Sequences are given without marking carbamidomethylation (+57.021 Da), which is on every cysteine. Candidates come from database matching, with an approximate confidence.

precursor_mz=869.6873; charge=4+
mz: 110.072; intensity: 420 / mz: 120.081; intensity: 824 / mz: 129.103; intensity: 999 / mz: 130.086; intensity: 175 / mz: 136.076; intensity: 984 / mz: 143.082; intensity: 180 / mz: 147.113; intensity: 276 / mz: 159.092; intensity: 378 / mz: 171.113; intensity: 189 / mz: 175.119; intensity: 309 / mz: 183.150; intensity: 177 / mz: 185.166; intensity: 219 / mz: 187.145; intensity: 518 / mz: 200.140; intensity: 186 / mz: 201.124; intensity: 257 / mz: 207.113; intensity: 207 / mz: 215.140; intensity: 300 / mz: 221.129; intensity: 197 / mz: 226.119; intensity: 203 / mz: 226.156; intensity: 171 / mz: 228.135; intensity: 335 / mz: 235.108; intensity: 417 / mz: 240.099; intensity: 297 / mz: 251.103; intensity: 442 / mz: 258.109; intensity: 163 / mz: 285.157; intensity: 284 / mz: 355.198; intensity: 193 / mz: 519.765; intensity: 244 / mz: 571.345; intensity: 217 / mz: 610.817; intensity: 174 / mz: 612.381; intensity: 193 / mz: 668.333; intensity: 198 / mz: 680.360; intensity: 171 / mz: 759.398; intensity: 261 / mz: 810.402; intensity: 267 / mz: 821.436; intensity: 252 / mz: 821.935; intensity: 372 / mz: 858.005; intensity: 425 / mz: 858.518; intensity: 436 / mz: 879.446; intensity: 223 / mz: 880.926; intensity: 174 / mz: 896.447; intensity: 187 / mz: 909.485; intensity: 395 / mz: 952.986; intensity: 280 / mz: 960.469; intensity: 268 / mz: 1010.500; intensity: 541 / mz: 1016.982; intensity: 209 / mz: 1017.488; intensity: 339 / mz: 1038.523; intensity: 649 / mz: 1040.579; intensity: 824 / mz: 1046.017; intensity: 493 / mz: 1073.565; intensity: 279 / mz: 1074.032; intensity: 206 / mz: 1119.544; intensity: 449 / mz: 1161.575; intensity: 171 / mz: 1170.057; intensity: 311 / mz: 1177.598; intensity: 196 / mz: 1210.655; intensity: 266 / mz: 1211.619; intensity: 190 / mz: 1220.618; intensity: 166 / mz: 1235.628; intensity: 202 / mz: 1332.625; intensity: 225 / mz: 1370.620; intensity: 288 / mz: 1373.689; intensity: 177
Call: AAAGNKPEAVEVTFADFDGVLYHISNPNGDKTK
Probability correct: 0.99
Also possible: nothing close
PTMs: none; Backbone bonds with an ion: 16 of 32; Source protein: Actin-related protein 2/3 complex subunit 2 (ARPC2, O15144)
Ion assignments: {"H immonium": 110.072, "F immonium": 120.081, "y1-H2O": 129.103, "y1-NH3": 130.086, "Y immonium": 136.076, "b2": 143.082, "y1": 147.113, "int. AV": 171.113, "int. VT": 201.124, "int. KP": 226.156, "int. KPE": 355.198, "b11^2": 519.765, "b13-H2O^2": 610.817, "y7": 759.398, "b9": 810.402, "y15^2": 821.935, "y16^2": 879.446, "b10": 909.485, "y17^2": 952.986, "y9": 960.469, "y18^2": 1010.500, "b11": 1038.523, "y19^2": 1046.017, "y10": 1073.565, "y20^2": 1119.544, "y21-NH3^2": 1161.575, "y21^2": 1170.057, "b13-H2O": 1220.618, "y12": 1373.689}

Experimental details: Sample from Homo sapiens. Fragmentation by HCD.